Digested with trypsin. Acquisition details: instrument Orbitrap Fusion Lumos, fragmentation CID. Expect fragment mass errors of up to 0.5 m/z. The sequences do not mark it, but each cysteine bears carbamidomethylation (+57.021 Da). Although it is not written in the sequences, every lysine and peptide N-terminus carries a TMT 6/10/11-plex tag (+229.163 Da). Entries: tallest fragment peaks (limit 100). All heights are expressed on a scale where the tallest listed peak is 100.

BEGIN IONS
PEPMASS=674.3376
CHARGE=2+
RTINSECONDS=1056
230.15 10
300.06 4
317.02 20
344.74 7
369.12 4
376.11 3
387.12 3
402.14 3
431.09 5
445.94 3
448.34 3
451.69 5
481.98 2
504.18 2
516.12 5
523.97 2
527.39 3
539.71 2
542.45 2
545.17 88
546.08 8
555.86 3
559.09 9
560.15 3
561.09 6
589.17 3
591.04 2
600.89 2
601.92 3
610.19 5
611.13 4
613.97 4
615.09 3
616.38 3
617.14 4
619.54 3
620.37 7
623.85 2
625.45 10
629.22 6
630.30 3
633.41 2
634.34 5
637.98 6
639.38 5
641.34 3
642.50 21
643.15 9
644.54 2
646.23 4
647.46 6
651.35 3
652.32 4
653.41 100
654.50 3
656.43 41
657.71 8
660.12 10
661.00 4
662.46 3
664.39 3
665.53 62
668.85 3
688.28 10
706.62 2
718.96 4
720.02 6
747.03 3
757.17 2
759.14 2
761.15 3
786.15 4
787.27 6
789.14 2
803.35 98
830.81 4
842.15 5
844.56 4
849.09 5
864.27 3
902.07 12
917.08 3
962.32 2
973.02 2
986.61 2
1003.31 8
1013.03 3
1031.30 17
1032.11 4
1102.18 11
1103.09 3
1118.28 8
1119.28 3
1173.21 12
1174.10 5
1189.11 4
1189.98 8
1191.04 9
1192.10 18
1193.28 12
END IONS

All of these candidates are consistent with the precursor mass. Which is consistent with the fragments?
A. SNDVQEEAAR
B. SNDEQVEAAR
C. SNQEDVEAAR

Final answer: C, SNQEDVEAAR.

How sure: 99%
Interpreted peaks:
ion	m/z
y3 or b1	317.02
b2	431.09
y5	545.17
y5 iso1	546.08
b3	559.09
b3 iso1	560.15
y6-NH3	643.15
y6	660.12
y6 iso1	661.00
p-H2O++	665.53
b4	688.28
b5-NH3	786.15
y7	789.14
b5	803.35
a7	1003.31
y9 or b7	1031.30